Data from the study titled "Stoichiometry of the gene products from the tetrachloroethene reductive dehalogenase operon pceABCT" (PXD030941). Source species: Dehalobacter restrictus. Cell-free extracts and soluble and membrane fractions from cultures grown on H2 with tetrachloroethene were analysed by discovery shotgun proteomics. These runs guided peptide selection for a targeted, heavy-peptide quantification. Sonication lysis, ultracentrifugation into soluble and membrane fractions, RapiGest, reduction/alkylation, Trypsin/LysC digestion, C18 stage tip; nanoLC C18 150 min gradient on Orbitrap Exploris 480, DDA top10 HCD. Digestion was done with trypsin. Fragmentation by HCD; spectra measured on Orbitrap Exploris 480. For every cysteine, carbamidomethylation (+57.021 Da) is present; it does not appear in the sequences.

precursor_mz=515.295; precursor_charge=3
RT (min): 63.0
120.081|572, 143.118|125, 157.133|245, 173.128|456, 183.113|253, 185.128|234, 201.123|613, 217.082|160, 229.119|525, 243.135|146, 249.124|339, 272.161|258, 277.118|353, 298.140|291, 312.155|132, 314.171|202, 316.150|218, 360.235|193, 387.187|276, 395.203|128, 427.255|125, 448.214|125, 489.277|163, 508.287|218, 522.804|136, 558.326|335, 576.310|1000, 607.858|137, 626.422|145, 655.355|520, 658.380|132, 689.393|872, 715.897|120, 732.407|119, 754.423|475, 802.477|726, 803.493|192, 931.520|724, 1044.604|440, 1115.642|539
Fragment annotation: 157.133 internal-AL-CO; 185.128 internal-AL; 201.123 a_2; 217.082 internal-DT; 229.119 b_2; 243.135 internal-LE; 272.161 internal-TVA; 298.140 internal-DTV-H2O; 312.155 b_3-H2O; 314.171 internal-ALE; 316.150 internal-DTV; 360.235 y_3; 387.187 internal-DTVA; 427.255 internal-ALEL; 489.277 y_4; 522.804 y_9++; 558.326 y_10++; 576.310 y_5; 607.858 y_11++; 658.380 y_12++; 689.393 y_6; 715.897 y_13++; 802.477 y_7; 931.520 y_8; 1044.604 y_9; 1115.642 y_10
Peptide matches:
  IDTVALELLSEGRK (0.99)
Chemical formula: C67H118N18O23
Monoisotopic mass: 1542.8617 Da
Explained intensity: 69%
Bond coverage: 11 of 13
From protein: 4Fe-4S dicluster domain-containing protein (GQ588_09500, A0A857DHM4)
Species: Dehalobacter restrictus
Observed mass: 1542.863 Da
Residues the ladder does not order: G12-K14
Probable second peptide in the scan: FEVFIYGR (2+, m/z 515.77): 277.118 b_2; 395.203 y_3; 508.287 y_4; 655.355 y_5; 754.423 y_6